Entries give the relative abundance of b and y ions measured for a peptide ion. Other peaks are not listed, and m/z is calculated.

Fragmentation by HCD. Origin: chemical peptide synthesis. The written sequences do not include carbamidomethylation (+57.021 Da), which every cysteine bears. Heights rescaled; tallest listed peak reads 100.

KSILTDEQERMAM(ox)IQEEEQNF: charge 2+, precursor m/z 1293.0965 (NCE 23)
408.19 14 y3
442.30 12 b4
537.23 8 y4
543.35 10 b5
658.38 59 b6
666.27 13 y5
787.42 8 b7
795.32 16 y6
915.48 7 b8
923.37 35 y7
960.46 12 b16++
1024.98 31 b17++
1036.46 8 y8
1044.52 12 b9
1089.51 41 b18++
1128.99 13 y18++
1153.54 92 b19++
1210.56 100 b20++
1229.05 10 y20++
1331.66 8 b11
1402.70 8 b12

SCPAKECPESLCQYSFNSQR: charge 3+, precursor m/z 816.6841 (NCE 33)
175.12 17 y1
248.07 73 b2
303.18 8 y2
345.12 3 b3
390.21 18 y3
416.16 5 b4
417.17 1 b7++
451.21 1 y7++
504.25 28 y4
515.24 2 y8++
530.22 4 b9++
544.25 2 b5
573.73 3 b10++
595.26 6 y9++
630.27 2 b11++
651.32 37 y5
673.30 8 b6
710.29 2 b12++
738.35 100 y6
774.32 2 b13++
808.36 4 y13++
833.33 16 b7
888.38 1 y14++
901.42 78 y7
1016.95 4 y16++
1029.47 51 y8
1052.46 3 y17++
1059.42 6 b9
1100.99 21 y18++
1146.46 6 b10
1189.51 45 y9
1259.54 6 b11
1302.59 9 y10
1389.62 11 y11
1518.66 2 y12
1615.72 9 y13
1775.75 2 y14

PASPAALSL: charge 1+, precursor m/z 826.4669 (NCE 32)
169.10 42 b2
219.13 13 y2
256.13 100 b3
332.22 5 y3
353.18 9 b4
424.22 26 b5
495.26 78 b6
571.34 47 y6
608.34 35 b7
658.38 7 y7
695.37 11 b8

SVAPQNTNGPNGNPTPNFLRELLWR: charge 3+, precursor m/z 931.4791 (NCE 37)
175.12 100 y1
187.11 70 b2
361.20 16 y2
587.37 19 y4
672.38 25 y10++
771.43 87 y12++
856.97 27 y14++
962.51 50 y16++
991.02 64 y17++
1048.05 42 y18++
1098.57 27 y19++
1155.59 32 y20++
1268.15 32 y22++

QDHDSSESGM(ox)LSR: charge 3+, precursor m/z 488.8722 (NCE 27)
175.12 19 y1
261.64 28 y4++
262.15 43 y2
290.15 18 y5++
333.67 45 y6++
375.24 92 y3
400.15 17 b7++
443.66 15 b8++
472.17 10 b9++
485.22 8 y9++
522.27 40 y4
579.29 90 y5
666.32 100 y6
670.24 22 b6
795.37 18 y7
799.29 33 b7
943.34 10 b9

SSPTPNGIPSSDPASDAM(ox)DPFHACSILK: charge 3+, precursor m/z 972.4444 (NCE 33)
147.11 15 y1
175.07 4 b2
260.20 22 y2
272.12 9 b3
373.17 13 b4
373.28 5 y3
414.72 6 y7++
460.31 9 y4
536.78 11 y9++
620.34 16 y5
641.29 4 b7
691.38 24 y6
754.37 15 b8
804.36 4 y14++
828.44 12 y7
851.43 6 b9
888.41 59 y16++
975.51 5 y8
989.44 6 y18++
1032.95 8 y19++
1072.56 77 y9
1081.48 100 y20++
1187.59 16 y10
1334.62 9 y11
1405.66 12 y12
1520.69 5 y13
1607.72 7 y14
1775.81 8 y16